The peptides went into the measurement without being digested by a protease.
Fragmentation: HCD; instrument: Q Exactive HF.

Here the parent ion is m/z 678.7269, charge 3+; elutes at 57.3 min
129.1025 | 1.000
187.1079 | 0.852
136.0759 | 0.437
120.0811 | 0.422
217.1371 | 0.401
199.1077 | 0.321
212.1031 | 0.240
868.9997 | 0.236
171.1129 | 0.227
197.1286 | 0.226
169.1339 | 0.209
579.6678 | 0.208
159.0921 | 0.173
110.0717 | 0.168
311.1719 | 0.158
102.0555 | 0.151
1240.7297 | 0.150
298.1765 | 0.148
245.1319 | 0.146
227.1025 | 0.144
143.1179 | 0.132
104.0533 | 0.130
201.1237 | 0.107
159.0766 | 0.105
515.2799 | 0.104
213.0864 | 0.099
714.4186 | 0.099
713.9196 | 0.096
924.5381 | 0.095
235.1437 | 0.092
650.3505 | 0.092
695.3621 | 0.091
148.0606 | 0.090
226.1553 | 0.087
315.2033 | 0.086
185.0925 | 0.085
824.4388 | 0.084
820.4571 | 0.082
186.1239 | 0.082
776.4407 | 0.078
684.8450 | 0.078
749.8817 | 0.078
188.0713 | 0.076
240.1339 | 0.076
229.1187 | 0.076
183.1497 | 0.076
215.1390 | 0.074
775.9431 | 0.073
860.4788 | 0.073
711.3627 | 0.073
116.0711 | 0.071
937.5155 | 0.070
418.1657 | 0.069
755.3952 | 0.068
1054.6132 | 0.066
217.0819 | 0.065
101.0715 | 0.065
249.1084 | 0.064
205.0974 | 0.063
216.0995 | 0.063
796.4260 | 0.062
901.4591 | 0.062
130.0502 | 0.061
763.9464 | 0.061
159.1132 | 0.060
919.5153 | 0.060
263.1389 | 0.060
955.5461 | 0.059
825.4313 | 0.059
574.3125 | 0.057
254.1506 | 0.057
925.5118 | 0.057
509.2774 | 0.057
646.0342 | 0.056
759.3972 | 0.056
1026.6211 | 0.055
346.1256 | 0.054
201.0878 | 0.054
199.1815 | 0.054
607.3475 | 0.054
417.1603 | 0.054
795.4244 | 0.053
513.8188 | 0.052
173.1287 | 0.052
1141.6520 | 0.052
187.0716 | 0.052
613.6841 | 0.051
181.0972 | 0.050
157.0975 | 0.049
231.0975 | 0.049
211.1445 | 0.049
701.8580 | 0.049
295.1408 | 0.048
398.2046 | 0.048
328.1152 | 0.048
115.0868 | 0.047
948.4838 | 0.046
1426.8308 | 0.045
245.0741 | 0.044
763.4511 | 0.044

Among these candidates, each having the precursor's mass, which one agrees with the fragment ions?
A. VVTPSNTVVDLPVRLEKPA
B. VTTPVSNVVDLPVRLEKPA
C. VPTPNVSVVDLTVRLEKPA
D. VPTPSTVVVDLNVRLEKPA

Answer: C

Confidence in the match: almost certain, 99%
Peak identities: imm. E = 102.0555, a2+ = 169.1339, y2+ = 187.1079, b2+ = 197.1286, b3+ = 298.1765, int(PNV) = 311.1719, y3+ = 315.2033, int(PNVS) = 398.2046, b5+ = 509.2774, y9++ = 513.8188, y16+++ = 579.6678, b7+ = 695.3621, y13++ = 713.9196, y13++ isotope = 714.4186, y14++ = 763.4511, y14++ isotope = 763.9464, b8-H2O+ = 776.4407, b16++ = 860.4788, y16++ = 868.9997, y17++ = 919.5153, b17++ = 924.5381, y9+ = 1026.6211, y10+ = 1141.6520, y11+ = 1240.7297, y13+ = 1426.8308